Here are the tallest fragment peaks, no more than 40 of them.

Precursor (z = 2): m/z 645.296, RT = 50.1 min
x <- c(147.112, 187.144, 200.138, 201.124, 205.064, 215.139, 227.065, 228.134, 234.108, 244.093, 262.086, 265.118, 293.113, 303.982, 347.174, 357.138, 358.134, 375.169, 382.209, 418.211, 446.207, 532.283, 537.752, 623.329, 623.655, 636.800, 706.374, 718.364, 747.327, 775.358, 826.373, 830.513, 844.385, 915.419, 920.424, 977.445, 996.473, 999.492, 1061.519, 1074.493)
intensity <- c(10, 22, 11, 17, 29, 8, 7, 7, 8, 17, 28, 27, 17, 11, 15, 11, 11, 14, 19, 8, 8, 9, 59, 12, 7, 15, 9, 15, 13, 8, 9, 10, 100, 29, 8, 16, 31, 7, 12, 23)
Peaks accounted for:
147.112 → y(1)
205.064 → b(2)
228.134 → internal-GGL
262.086 → b(3)
347.174 → a(4)
375.169 → b(4)
382.209 → b(5)-CH4SO
418.211 → a(5)
446.207 → b(5)
747.327 → y(6)
826.373 → y(7)-H2O
844.385 → y(7)
915.419 → y(8)
Best hit: M(+15.99)GGLAPPDDSWK
Certainty: 99%
PTMs: oxidation on M1
Calculated mass: 1288.5758 Da
Matched intensity: 41%
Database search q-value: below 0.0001
Observed mass: 1288.577 Da
Stretches of unproven order: M1-G2, P7-W11
Further peaks fit a co-eluting peptide: TLPGSDWTANAR, 2+, precursor 644.82. Ions: b(2) 215.139, y(5) 532.283, y(6) 718.364, y(8) 920.424, y(9) 977.445, y(10) 1074.493

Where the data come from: Organism of origin: Bos taurus. Holstein bull calves were fed a high or moderate plane of nutrition for the first 12 weeks of life. Testes parenchyma proteomes were compared to see how early life nutrition affects testicular development. Sample details: material: testes parenchyma. Protein cleavage by trypsin. Which instrument and fragmentation? Q Exactive and HCD.